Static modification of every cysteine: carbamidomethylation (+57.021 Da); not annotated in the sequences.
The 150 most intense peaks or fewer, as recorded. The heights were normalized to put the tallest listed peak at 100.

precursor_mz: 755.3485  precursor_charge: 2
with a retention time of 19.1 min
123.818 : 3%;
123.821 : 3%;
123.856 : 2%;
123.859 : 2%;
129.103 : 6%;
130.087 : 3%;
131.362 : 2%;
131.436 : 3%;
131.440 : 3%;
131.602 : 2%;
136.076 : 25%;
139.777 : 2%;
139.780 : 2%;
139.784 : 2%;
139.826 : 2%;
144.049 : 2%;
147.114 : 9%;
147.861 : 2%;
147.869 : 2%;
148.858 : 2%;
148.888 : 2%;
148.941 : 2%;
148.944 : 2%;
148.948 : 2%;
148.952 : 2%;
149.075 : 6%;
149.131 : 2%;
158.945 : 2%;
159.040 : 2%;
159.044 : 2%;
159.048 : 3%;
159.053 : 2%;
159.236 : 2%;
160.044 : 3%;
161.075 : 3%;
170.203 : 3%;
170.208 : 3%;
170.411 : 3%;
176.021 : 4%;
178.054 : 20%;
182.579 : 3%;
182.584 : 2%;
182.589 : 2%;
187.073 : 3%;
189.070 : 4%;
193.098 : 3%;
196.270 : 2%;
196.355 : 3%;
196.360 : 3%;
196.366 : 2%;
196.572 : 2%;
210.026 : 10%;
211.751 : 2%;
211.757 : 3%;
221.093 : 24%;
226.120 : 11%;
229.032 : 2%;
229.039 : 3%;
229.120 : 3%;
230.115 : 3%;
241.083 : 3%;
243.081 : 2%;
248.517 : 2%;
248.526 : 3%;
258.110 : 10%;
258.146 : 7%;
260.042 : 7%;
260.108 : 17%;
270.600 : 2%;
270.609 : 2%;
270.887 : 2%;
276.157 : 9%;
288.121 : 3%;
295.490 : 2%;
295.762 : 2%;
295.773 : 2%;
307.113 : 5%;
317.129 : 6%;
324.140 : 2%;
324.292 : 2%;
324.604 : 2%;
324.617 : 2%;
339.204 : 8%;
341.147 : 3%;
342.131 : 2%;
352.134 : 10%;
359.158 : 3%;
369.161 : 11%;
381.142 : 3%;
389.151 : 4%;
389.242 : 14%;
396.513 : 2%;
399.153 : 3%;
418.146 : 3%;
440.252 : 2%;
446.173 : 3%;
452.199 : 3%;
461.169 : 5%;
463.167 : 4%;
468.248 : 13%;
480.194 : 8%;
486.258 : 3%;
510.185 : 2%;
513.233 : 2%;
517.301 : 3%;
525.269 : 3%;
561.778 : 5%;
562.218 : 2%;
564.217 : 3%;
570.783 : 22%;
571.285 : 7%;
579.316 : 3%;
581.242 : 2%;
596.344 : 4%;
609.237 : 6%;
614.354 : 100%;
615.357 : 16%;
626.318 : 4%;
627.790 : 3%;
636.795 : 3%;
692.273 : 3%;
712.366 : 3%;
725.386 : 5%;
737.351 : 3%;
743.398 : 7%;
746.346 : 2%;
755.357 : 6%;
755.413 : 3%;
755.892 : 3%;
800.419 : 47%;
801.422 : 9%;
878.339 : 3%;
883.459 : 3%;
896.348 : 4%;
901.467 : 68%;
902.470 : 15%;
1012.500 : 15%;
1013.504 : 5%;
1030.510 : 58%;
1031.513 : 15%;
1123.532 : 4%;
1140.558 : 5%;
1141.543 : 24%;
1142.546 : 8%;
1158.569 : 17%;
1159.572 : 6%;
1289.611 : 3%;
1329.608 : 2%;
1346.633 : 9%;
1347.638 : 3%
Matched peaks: 147.114 y1 +K | 276.157 y2 +E | 389.242 y3 +L | 517.301 y4 +Q | 614.354 y5 +P | 743.398 y6 +E | 800.419 y7 +G | 901.467 y8 +T | 1030.510 y9 +E | 1158.569 y10 +Q | 1289.611 y11 +M | 1346.633 y12 +G | 221.093 b2 +YG | 352.134 b3 +M | 480.194 b4 +Q | 609.237 b5 +E | 896.348 b8 +TGE | 129.103 y1-H2O | 130.087 y1-NH3 | 258.146 y2-H2O | 596.344 y5-H2O | 725.386 y6-H2O | 883.459 y8-H2O | 1012.500 y9-H2O | 1140.558 y10-H2O | 1141.543 y10-NH3 | 570.783 y10-H2O(2+) | 636.795 y11-NH3(2+) | 1329.608 y12-NH3 | 463.167 b4-NH3 | 692.273 b6-H2O | 878.339 b8-H2O | 193.098 a2 | 324.140 a3 | 452.199 a4 | 581.242 a5 | 746.346 parent-H2O(2+) | 755.357 parent(2+) | 161.075 int(GM-CO) | 187.073 int(GE) | 189.070 int(GM) | 226.120 int(PQ) | 230.115 int(QE-CO) | 258.110 int(QE) | 260.108 int(MQ) | 288.121 int(ETG) | 317.129 int(GMQ) | 339.204 int(PQL) | 341.147 int(QET-H2O) | 359.158 int(QET) | 389.151 int(MQE) | 446.173 int(GMQE) | 468.248 int(EPQL) | 136.076 Y immonium | 571.285 y10-H2O(2+)+i | 615.357 y5+i | 801.422 y7+i | 902.470 y8+i | 1013.504 y9-H2O+i | 1031.513 y9+i | 1142.546 y10-NH3+i | 1159.572 y10+i | 1347.638 y12+i
Rank 1: YGMQETGEPQLEK
Reliability: 99%
Formula: C64H100N16O24S | Precursor mass error: +0.5 ppm | Precursor neutral mass: 1508.682 Da | Order not shown by the fragments: none

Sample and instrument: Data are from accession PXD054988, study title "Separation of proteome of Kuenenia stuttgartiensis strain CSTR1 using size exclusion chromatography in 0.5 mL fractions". Species: Candidatus Kuenenia stuttgartensis. Experimental condition: run type: fraction series; strain: CSTR1; material: cell extract; extract: size exclusion fraction F17 (0.5 mL); fraction: F17. Digested with trypsin. How were the spectra acquired? On Orbitrap Fusion, using HCD.